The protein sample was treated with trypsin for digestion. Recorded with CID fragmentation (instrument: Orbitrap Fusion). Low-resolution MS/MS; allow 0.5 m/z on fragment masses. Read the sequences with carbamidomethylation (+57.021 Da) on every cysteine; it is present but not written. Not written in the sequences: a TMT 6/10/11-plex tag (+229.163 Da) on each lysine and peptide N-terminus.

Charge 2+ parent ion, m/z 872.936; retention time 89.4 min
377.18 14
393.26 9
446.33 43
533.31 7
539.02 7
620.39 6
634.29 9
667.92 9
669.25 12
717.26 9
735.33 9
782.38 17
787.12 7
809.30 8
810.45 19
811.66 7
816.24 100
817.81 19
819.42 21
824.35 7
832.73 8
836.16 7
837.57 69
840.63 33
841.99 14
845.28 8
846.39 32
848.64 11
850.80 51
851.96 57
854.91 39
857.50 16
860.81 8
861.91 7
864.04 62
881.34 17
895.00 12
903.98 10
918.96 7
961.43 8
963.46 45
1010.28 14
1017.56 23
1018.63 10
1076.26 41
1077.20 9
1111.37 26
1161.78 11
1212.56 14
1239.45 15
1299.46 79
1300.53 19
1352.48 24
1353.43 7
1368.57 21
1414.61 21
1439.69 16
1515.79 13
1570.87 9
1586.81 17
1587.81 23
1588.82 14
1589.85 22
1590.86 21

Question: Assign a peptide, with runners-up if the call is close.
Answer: TDSTTEVIYEAMR
Match confidence: very high

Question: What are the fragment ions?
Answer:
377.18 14 y3
393.26 9 n/a
446.33 43 b2
533.31 7 b3
539.02 7 n/a
620.39 6 n/a
634.29 9 b4
667.92 9 n/a
669.25 12 y5
717.26 9 b5-H2O
735.33 9 b5
782.38 17 y6
787.12 7 n/a
809.30 8 n/a
810.45 19 n/a
811.66 7 n/a
816.24 100 n/a
817.81 19 n/a
819.42 21 n/a
824.35 7 n/a
832.73 8 n/a
836.16 7 n/a
837.57 69 n/a
840.63 33 n/a
841.99 14 n/a
845.28 8 n/a
846.39 32 b6-H2O
848.64 11 n/a
850.80 51 n/a
851.96 57 n/a
854.91 39 n/a
857.50 16 n/a
860.81 8 n/a
861.91 7 n/a
864.04 62 precursor-H2O 2+
881.34 17 y7
895.00 12 n/a
903.98 10 n/a
918.96 7 n/a
961.43 8 n/a
963.46 45 b7
1010.28 14 y8
1017.56 23 n/a
1018.63 10 n/a
1076.26 41 b8
1077.20 9 b8 isotope
1111.37 26 y9
1161.78 11 n/a
1212.56 14 y10
1239.45 15 b9
1299.46 79 y11
1300.53 19 y11 isotope
1352.48 24 n/a
1353.43 7 n/a
1368.57 21 b10
1414.61 21 y12
1439.69 16 b11
1515.79 13 n/a
1570.87 9 b12
1586.81 17 n/a
1587.81 23 n/a
1588.82 14 n/a
1589.85 22 n/a
1590.86 21 n/a